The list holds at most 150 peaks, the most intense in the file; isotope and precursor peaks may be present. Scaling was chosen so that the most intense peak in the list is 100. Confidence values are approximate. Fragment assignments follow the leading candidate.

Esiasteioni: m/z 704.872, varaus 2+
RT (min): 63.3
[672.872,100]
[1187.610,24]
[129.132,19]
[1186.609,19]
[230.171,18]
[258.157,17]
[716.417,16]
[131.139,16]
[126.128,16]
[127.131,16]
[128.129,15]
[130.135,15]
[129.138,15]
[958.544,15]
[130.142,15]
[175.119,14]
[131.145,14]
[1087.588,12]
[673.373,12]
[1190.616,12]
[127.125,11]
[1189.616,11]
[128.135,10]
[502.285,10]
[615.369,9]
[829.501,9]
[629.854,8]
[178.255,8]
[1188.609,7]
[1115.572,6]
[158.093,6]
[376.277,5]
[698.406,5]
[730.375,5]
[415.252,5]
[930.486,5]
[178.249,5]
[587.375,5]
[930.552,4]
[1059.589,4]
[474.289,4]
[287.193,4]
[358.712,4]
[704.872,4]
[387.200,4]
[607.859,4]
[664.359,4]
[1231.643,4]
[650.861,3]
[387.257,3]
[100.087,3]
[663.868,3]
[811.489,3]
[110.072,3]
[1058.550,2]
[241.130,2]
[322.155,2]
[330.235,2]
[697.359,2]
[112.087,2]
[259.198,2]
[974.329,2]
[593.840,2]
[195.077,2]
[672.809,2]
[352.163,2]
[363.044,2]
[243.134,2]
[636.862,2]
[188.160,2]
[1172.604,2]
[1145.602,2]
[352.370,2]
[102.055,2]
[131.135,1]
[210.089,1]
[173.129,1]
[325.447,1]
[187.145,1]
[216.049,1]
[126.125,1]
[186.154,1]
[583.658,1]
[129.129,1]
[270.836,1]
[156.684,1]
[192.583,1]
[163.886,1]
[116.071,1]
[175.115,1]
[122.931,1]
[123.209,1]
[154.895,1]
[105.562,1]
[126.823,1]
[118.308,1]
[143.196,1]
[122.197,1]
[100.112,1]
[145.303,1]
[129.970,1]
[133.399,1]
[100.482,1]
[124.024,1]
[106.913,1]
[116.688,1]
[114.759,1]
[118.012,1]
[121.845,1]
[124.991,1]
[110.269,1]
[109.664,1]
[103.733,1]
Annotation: y1 at 175.119 | y2 at 322.155 | b1 at 287.193 | b2 at 415.252 | b3 at 502.285 | b4 at 615.369 | b5 at 716.417 | b6 at 829.501 | b7 at 958.544 | b8 at 1087.588 | y1-NH3 at 158.093 | y2-CH4SO at 258.157 | y3-CH4SO at 387.200 | y6-CH4SO at 730.375 | y8-CH4SO at 930.486 | y9-CH4SO at 1058.550 | b5-H2O at 698.406 | b6-H2O at 811.489 | a1 at 259.198 | a2 at 387.257 | a3 at 474.289 | a4 at 587.375 | a7 at 930.552 | a8 at 1059.589 | precursor-CH4SO++ at 672.872 | precursor++ at 704.872 | imm(E) at 102.055 | imm(R-NH3) at 112.087 | whole tag at 230.171 | reporter at 126.125 | reporter at 126.128 | reporter at 127.125 | reporter at 127.131 | reporter at 128.129 | reporter at 128.135 | reporter at 129.129 | reporter at 129.132 | reporter at 129.138 | reporter at 130.135 | reporter at 130.142 | reporter at 131.135 | reporter at 131.139 | reporter at 131.145 | precursor-CH4SO++ 13C at 673.373
Sequence: (tmt)-GQSITLEEM(ox)R - 0.99
Modified residues: a TMT 6/10/11-plex tag on the N-terminus and oxidation on M9 | Formula: C55[13C]4H102N15[15N]O21S | Monoisotopic mass: 1407.7231 Da | Matched intensity: 70% | Backbone bonds with an ion: 9 of 9 | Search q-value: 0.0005 | Order not fixed by the main ion series: none

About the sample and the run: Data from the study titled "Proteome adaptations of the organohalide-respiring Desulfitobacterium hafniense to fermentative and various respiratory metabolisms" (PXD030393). The sample was sourced from Desulfitobacterium hafniense DCB-2. The sample: strain: DCB-2; material: cells; extract: OFF-Gel peptide fraction; fraction: 02. enzyme=trypsin. Setup: Orbitrap Fusion Lumos, HCD.